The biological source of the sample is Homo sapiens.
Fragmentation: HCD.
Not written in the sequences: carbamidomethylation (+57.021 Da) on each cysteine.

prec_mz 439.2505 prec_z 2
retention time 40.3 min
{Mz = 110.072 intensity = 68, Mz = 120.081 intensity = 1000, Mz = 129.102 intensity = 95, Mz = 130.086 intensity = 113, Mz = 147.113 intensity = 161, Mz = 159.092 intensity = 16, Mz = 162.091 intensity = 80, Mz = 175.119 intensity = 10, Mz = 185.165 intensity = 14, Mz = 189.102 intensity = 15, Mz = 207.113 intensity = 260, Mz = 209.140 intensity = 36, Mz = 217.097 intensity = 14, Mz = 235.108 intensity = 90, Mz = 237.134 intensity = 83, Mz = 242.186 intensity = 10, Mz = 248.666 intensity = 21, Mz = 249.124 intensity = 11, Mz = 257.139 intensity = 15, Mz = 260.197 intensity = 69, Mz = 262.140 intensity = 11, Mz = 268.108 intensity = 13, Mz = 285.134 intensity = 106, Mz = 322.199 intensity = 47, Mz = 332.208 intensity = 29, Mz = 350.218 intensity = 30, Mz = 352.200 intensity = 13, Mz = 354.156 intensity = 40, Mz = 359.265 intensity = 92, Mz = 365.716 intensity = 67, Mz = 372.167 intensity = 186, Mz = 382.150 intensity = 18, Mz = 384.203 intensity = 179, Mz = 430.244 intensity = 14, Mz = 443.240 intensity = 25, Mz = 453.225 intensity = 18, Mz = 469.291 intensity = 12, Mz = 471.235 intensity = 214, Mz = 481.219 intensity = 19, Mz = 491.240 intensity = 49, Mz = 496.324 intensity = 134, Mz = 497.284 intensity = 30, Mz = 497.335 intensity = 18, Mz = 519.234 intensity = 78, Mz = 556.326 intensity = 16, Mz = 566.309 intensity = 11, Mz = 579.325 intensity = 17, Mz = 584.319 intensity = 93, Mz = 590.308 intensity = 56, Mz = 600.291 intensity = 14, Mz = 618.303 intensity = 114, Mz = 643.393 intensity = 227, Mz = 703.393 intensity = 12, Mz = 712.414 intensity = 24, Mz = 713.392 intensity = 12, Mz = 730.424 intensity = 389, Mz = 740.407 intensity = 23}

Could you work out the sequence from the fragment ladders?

Converting the precursor at m/z 439.2505 (2+) to neutral mass gives 876.486 Da.

The y series is read from the C-terminus and starts from water plus a proton (19.018):
y1 147.113: +128.095 = K
y2 260.197: +113.084 = L/I
y3 359.265: +99.068 = V
y4 496.324: +137.059 = H
y5 643.393: +147.069 = F
y6 730.424: +87.031 = S
How far from the last y ion to MH+? 147.07 = F

b ladder (N-terminus first), start = proton (1.007):
b2 235.108: +234.101 = a gap, perhaps A + Y, or F + S, or H + P
b4 519.234: +284.126 = a gap, perhaps F + H
b5 618.303: +99.069 = V
From the final b ion to the whole peptide (MH+ minus water): 241.18 = a gap, perhaps K + L/I

The peptide matched here is FSFHVIK; its mass is calculated as 876.486 Da. These steps cannot tell L from I.

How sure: firm, 99%
Annotation: 147.11 -> y1 +K | 260.20 -> y2 +I | 359.27 -> y3 +V | 496.32 -> y4 +H | 248.67 -> y4^2+ | 643.39 -> y5 +F | 322.20 -> y5^2+ | 730.42 -> y6 +S | 365.72 -> y6^2+ | 235.11 -> b2 +FS | 519.23 -> b4 +FH | 618.30 -> b5 +V | 129.10 -> y1-H2O | 130.09 -> y1-NH3 | 242.19 -> y2-H2O | 712.41 -> y6-H2O | 713.39 -> y6-NH3 | 217.10 -> b2-H2O | 600.29 -> b5-H2O | 207.11 -> a2 | 491.24 -> a4 | 590.31 -> a5 | 430.24 -> prec-H2O^2+ | 209.14 -> int. HV-CO | 237.13 -> int. HV | 257.14 -> int. FH-CO | 285.13 -> int. FH | 350.22 -> int. HVI | 354.16 -> int. SFH-H2O | 372.17 -> int. SFH | 384.20 -> int. FHV | 471.24 -> int. SFHV | 497.28 -> int. FHVI | 110.07 -> imm. H | 120.08 -> imm. F